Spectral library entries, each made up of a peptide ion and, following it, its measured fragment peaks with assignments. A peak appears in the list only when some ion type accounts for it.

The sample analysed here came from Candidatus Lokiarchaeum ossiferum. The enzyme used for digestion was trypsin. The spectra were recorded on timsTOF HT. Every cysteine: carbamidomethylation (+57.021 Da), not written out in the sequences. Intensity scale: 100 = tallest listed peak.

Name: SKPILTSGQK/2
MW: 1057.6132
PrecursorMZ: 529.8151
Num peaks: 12
216.133 3 b2
419.219 4 y4
422.253 10 y8^2+
425.274 2 internal PILT
520.270 12 y5
521.298 3 prec-NH3^2+
615.338 2 y6-H2O
633.358 28 y6
746.447 6 y7
825.475 3 y8-H2O
826.465 5 y8-NH3
843.493 100 y8
Estimated confidence: 0.99

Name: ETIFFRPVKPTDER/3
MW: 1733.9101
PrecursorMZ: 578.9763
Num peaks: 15
304.160 37 y2
309.144 9 y5^2+
502.283 13 y12^3+
520.235 11 y4
572.973 75 prec-H2O^3+
573.311 92 prec-NH3^3+
617.286 46 y5
622.843 46 y10^2+
696.380 100 y11^2+
716.388 24 b12^2+
752.920 29 y12^2+
753.418 41 y12^2+ iso1
777.391 36 b6-NH3
941.504 10 y8
1118.647 12 b9
Estimated confidence: 0.99